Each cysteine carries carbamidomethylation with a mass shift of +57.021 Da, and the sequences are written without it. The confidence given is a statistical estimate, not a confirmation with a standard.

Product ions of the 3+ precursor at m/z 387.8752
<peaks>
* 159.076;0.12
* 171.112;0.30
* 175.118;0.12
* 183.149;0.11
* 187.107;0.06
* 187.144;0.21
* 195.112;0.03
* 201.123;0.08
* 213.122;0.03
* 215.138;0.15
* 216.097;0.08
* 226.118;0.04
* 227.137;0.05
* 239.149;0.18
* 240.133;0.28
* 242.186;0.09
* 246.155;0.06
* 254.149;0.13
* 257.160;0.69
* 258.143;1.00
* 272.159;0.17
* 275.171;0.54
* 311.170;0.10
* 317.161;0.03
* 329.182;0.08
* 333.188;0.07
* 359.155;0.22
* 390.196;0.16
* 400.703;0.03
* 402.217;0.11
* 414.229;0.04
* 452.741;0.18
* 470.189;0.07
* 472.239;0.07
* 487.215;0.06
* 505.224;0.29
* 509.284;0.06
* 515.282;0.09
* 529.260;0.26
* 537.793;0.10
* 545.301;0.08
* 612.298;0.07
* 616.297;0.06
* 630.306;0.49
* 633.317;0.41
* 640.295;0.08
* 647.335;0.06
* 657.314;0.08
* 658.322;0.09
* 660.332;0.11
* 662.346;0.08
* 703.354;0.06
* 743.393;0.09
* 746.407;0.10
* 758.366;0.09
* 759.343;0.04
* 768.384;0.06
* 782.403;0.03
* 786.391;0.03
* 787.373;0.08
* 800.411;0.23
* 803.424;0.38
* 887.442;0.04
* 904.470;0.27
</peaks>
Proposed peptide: SGLTGLKDDQK
Assignment confidence: 0.99
PTMs: none
Elemental formula: C48H84N14O19
Calculated monoisotopic mass: 1160.6037 Da
Precursor error: +0.0 ppm
Bonds covered: 9 of 10
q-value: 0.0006
Observed mass: 1160.604 Da
Residues whose order the peaks leave open: Q10-K11
Annotation:
  258.14 b3
  257.16 y2-H2O
  275.17 y2
  633.32 y5
  803.42 y7
  171.11 GL internal
  505.22 y4
  240.13 b3-H2O
  904.47 y8
  359.16 KDD internal
  187.14 LT-CO internal
  452.74 y8++
  272.16 GLT internal
  390.20 y3
  215.14 LT internal
  254.15 GLT-H2O internal
  159.08 TG internal
  402.22 y7++
  746.41 y6
  537.79 y10++
  242.19 LK internal
  329.18 GLTG internal
  472.24 LKDD internal
  616.30 y5-NH3
  487.22 y4-H2O
  509.28 y9++
  887.44 b9
  317.16 y5++
  786.39 y7-NH3

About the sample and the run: Cleaved with trypsin. Instrument used: Q Exactive.